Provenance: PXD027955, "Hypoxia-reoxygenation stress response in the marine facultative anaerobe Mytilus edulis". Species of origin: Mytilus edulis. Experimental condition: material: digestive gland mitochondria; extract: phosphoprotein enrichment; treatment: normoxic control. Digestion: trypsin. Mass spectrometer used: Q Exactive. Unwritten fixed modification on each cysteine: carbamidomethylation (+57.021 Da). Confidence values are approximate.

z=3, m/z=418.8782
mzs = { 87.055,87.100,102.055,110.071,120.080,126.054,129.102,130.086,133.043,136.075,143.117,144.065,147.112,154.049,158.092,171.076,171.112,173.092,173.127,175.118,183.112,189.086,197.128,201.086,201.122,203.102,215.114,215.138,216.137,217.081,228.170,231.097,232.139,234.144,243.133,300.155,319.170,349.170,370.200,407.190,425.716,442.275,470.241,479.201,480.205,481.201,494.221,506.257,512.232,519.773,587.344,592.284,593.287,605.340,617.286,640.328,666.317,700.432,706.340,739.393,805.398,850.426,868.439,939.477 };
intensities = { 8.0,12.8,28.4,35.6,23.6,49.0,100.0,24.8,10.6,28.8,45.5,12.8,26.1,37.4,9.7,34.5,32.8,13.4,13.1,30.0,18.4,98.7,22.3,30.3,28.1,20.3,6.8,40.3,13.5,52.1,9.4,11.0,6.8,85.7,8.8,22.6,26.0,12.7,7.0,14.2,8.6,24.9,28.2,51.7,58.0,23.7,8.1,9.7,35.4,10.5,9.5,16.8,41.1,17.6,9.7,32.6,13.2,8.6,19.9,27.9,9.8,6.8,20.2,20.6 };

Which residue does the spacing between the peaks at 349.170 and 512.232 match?
A residue mass of 163.063, that of tyrosine (Y), matches the observed gap of 163.062.

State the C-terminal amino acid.
Lysine (K)

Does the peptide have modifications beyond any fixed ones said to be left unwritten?
No modifications to list.

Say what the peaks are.
102.055 = Imm-E | 129.102 = y1-H2O | 130.086 = y1-NH3 | 136.075 = Imm-Y | 147.112 = y1 | 189.086 = a2 | 217.081 = b2 | 234.144 = y2 | 300.155 = internal-EVA | 349.170 = y3 | 370.200 = y6++ | 407.190 = internal-KYD | 425.716 = y7-H2O++ | 470.241 = y8++ | 494.221 = y4-H2O | 506.257 = internal-VKYD | 512.232 = y4 | 519.773 = y9++ | 640.328 = y5 | 739.393 = y6 | 850.426 = y7-H2O | 868.439 = y7 | 939.477 = y8

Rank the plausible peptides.
SEVAEVKYDSK (prob. 99%)

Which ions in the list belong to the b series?
b2.

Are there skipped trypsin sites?
The missed-cleavage count is 1, with no cut after K7.